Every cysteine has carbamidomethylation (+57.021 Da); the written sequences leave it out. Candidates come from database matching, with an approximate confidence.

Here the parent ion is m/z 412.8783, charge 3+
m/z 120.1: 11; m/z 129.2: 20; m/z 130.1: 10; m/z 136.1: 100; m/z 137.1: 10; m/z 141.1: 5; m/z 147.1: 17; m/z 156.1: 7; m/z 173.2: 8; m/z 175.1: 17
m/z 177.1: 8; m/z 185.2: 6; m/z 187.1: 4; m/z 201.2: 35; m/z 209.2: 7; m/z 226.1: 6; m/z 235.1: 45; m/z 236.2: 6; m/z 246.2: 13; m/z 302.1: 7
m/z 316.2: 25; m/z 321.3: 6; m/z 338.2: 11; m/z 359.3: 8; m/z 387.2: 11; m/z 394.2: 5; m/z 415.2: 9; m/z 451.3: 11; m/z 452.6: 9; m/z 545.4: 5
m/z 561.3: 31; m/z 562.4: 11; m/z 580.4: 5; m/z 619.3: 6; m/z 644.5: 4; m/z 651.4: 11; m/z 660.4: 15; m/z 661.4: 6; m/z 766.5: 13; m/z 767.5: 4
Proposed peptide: DINKDAELYR (99%)
Mods: none
Elemental formula: C53H85N15O19
Calculated mass: 1235.6146 Da
Precursor error: -1.2 ppm
Matched intensity: 45%
Stretches of unproven order: I2-K4
Assigned peaks:
- 136.1: Y immonium
- 201.2: a2
- 561.3: y9++
- 175.1: y1
- 766.5: y6
- 338.2: y2
- 651.4: y5
- 451.3: y3
- 226.1: y3++
- 580.4: y4
- 767.5: y6 iso1

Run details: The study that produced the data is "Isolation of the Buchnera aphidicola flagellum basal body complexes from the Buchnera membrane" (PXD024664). Organism(s): Buchnera aphidicola str. APS (Acyrthosiphon pisum). Sample details: strain: APS (symbiont of Acyrthosiphon pisum); material: Buchnera cells isolated from pea aphids; host: Acyrthosiphon pisum line LSR1, 4th instar. Digestion of the proteins employed trypsin. Spectra were acquired on Orbitrap Fusion. MS2 resolution: low (0.5 m/z tolerance).